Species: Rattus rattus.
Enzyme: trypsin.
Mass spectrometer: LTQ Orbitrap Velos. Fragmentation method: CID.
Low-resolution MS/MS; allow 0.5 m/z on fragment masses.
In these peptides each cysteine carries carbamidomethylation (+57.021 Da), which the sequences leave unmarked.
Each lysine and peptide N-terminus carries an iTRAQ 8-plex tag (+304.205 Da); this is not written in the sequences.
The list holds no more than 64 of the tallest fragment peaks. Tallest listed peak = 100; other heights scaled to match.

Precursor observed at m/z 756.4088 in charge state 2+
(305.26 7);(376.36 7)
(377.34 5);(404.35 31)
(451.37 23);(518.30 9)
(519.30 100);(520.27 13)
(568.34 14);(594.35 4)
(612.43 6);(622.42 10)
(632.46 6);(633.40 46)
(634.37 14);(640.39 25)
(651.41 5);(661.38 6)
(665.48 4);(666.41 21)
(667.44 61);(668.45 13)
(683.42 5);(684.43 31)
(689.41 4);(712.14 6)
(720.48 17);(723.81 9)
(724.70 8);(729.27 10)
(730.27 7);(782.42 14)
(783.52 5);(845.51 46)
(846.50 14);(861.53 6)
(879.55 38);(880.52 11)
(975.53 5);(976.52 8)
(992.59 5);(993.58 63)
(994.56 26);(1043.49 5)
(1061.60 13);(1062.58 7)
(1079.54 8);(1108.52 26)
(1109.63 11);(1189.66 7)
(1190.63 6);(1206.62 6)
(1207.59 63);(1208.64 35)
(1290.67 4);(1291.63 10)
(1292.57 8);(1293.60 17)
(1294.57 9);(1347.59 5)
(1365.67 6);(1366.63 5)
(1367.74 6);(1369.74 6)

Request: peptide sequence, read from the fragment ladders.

The precursor ion at m/z 756.4088 carries charge 2+, so its neutral mass is 1510.803 Da.

y ions read from the C-terminal end; the starting point is water plus a proton (19.018):
y1 451.37: +432.35 = K(+304.21)
y3 667.44: +216.07 = a mass that would fit D + T, or E + S
y4 782.42: +114.98 = D
y5 879.55: +97.13 = P
y6 993.58: +114.03 = N
y7 1108.52: +114.94 = D
How far from the last y ion to MH+? 403.29 = V with the terminal +304.21

b series | from N-terminus | start H+ (1.007):
b1 404.35: +403.34 = V with the terminal +304.21
b2 519.30: +114.95 = D
b3 633.40: +114.10 = N
b5 845.51: +212.11 = a mass that would fit D + P, or L/I + V
b7 1061.60: +216.09 = a mass that would fit D + T, or E + S
From the final b ion to the whole peptide (MH+ minus water): 432.20 = K(+304.21)

These steps get as far as VDNPD<gap 216.09>K, leaving the gaps open.

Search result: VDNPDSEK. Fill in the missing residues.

The gap of 216.09 is SE, calculated 216.075.
Peptide mass: 1510.809 Da (calculated).

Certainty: 99%
Identified fragments: b(2) at 519.30, y(6) at 993.58, y(3) at 667.44, b(3) at 633.40, b(5) at 845.51, y(5) at 879.55, b(1) at 404.35, y(7) at 1108.52, y(6) M+1 at 994.56, y(1) at 451.37, y(4) at 782.42, b(5) M+1 at 846.50, b(3) M+1 at 634.37, y(3) M+1 at 668.45, b(2) M+1 at 520.27, b(7) at 1061.60, y(7) M+1 at 1109.63, y(5) M+1 at 880.52, y(6)-NH3 at 976.52, b(7) M+1 at 1062.58, a(1) at 376.36, y(5)-H2O at 861.53, b(7)-H2O at 1043.49, y(4) M+1 at 783.52, y(6)-H2O at 975.53